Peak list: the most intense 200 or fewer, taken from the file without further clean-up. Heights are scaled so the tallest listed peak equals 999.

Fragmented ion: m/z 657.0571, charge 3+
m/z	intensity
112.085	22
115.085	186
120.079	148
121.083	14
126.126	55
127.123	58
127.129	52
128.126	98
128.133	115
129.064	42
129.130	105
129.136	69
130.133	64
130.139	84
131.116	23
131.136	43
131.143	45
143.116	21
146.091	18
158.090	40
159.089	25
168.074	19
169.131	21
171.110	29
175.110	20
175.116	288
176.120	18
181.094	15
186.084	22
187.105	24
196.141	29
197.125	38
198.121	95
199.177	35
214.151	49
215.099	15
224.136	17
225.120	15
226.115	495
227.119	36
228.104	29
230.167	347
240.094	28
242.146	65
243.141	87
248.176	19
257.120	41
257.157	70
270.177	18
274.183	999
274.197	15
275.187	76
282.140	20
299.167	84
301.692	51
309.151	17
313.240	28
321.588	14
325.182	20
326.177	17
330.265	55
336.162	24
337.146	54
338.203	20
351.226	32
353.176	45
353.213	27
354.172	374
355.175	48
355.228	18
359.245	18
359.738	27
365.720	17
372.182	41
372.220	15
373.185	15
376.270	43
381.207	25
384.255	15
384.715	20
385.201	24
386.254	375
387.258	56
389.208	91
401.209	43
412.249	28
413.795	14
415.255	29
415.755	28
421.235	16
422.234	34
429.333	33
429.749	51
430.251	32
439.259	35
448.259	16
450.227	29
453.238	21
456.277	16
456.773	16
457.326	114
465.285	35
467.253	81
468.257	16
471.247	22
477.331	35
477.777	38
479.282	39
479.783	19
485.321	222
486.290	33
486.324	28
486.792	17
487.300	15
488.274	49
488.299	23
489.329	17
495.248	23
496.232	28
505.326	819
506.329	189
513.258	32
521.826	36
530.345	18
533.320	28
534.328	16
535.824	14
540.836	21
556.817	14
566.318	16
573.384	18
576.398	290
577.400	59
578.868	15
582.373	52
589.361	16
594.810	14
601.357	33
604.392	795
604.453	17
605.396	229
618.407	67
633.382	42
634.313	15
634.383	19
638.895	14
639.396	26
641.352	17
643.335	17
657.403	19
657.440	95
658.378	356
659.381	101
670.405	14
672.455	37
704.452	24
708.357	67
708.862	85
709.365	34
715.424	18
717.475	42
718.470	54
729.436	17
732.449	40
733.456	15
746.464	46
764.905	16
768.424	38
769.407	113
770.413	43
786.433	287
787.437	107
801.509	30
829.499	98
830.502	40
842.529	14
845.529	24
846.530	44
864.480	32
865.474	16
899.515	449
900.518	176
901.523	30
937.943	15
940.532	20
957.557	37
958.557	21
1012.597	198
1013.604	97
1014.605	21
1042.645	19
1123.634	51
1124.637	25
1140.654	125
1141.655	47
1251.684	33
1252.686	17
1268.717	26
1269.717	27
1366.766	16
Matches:
1. FK[TMT6plex]VPQQILQGLVDVR | 99%
Chemical formula: C88[13C]4H154N23[15N]O23
Bonds covered: 12 of 14
Protein match: Monoacylglycerol lipase ABHD6 (Abhd6, Q8R2Y0)
Protein's organism: Mus musculus
Marked peaks: 274.183 (y2), 505.326 (b2), 604.392 (b3), 226.115 (PQ internal), 899.515 (y8), 354.172 (PQQ internal), 230.167 (tag ion), 576.398 (a3), 175.116 (y1), 786.433 (y7), 605.396 (b3 13C), 1012.597 (y9), 506.329 (b2 13C), 900.518 (y8 13C), 120.079 (imm F), 1140.654 (y10), 128.133 (reporter ion), 457.326 (K[TMT6plex]V internal), 769.407 (y7-NH3), 787.437 (y7 13C), 129.130 (reporter ion), 128.126 (reporter ion), 829.499 (b5), 1013.604 (y9 13C), 198.121 (PQ-CO internal), 389.208 (y3), 130.139 (reporter ion), 299.167 (LQG internal), 467.253 (PQQI internal), 275.187 (y2 13C), 257.157 (y2-NH3), 129.136 (reporter ion), 242.146 (QI internal), 130.133 (reporter ion), 577.400 (a3 13C), 127.123 (reporter ion), 126.126 (reporter ion), 127.129 (reporter ion), 1123.634 (y10-NH3), 214.151 (QI-CO internal), 488.274 (y4), 355.175 (PQQ internal 13C), 1141.655 (y10 13C), 131.143 (reporter ion), 770.413 (y7-NH3 13C), 131.136 (reporter ion), 372.182 (y3-NH3), 257.120 (QQ internal), 158.090 (y1-NH3), 830.502 (b5 13C), 479.282 (b6++), 197.125 (VP internal), 768.424 (y7-H2O), 957.557 (b6), 227.119 (PQ internal 13C), 477.331 (a2), 1251.684 (y11-NH3), 429.333 (K[TMT6plex]V-CO internal), 601.357 (y5), 351.226 (b4++), 801.509 (a5), 901.523 (y8 13C2), 415.255 (b5++), 171.110 (GL internal), 412.249 (ILQG internal), 415.755 (b5++ 13C), 1269.717 (y11 13C), 1268.717 (y11), 1124.637 (y10-NH3 13C), 187.105 (VD-CO internal), 385.201 (GLVD internal), 488.299 (b2-NH3), 186.084 (QG internal), 471.247 (y4-NH3), 112.085 (imm R-NH3), 453.238 (VPQQ internal), 169.131 (VP-CO internal), 958.557 (b6 13C), 143.116 (GL-CO internal), 1014.605 (y9 13C2), 940.532 (b6-NH3), 384.715 (y7-H2O++), 325.182 (VPQ internal), 479.783 (b6++ 13C), 270.177 (GLV internal), 355.228 (QIL internal), 176.120 (y1 13C), 1252.686 (y11-NH3 13C), 641.352 (y6-NH3), 468.257 (PQQI internal 13C), 215.099 (VD internal), 373.185 (y3-NH3 13C), 121.083 (imm F 13C), 535.824 (b7++)

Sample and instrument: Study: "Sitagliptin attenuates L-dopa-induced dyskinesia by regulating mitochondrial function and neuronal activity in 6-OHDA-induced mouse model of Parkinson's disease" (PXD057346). The sample was sourced from Mus musculus. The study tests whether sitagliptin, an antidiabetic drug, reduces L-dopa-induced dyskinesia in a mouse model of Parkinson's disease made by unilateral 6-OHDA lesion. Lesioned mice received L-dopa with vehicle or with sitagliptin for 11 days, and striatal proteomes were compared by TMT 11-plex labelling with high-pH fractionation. Conditions of this sample: run type: fraction series; material: striatum; mixed conditions: vehicle + L-dopa and sitagliptin + L-dopa; fraction: fraction 01. Protease used: trypsin. The measurements used Orbitrap Exploris 240 as the mass spectrometer and HCD for fragmentation.